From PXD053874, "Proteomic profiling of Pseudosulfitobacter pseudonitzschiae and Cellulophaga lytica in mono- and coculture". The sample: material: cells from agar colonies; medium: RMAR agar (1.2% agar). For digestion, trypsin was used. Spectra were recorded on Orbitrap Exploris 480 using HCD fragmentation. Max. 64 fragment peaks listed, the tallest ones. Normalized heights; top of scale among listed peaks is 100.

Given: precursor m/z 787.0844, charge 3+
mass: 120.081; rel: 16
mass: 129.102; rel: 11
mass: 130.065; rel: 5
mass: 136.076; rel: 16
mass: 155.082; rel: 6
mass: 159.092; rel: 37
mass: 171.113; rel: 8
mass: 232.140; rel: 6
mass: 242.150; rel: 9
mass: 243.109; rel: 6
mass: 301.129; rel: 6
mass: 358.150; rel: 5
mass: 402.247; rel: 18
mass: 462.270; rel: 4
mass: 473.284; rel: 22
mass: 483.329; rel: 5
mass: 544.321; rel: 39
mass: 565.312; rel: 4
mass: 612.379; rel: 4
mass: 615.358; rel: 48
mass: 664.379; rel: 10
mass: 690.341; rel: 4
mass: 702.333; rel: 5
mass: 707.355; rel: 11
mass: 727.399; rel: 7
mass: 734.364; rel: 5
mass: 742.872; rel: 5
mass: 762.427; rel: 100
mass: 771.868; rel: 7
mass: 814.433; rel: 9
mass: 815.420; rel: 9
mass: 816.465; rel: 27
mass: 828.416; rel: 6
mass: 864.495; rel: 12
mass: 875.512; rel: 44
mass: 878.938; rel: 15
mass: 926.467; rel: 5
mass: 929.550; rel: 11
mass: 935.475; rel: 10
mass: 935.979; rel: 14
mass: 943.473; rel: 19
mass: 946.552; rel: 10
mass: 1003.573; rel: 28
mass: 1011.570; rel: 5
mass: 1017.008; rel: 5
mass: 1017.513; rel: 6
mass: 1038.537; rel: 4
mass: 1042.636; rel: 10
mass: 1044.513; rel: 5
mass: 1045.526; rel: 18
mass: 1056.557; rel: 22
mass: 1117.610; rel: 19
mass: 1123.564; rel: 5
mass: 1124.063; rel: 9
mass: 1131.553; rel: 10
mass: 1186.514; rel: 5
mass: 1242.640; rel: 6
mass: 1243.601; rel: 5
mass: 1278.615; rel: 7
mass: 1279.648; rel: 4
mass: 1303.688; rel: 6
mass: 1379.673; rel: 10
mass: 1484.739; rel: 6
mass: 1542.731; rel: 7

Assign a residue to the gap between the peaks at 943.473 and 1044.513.
Observed 101.040, residue mass 101.048, matched to threonine (T).

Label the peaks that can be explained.
y6 814.433; y7 943.473; y8 1044.513; y9 1131.553; y10 1278.615; y11 1379.673; y11++ 690.341; y12 1542.731; y12++ 771.868; y13++ 828.416; y14++ 878.938; y15++ 935.475; y16++ 1017.008; y17++ 1045.526; y19++ 1123.564; b2 171.113; y1-H2O 129.102; y15-H2O++ 926.467; Imm-F 120.081; Imm-Y 136.076; Imm-W 159.092; y15++ isotope 935.979; y16++ isotope 1017.513; y19++ isotope 1124.063

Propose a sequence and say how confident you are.
LGVGYLTLYTFSTENWNRPK (confidence 90%)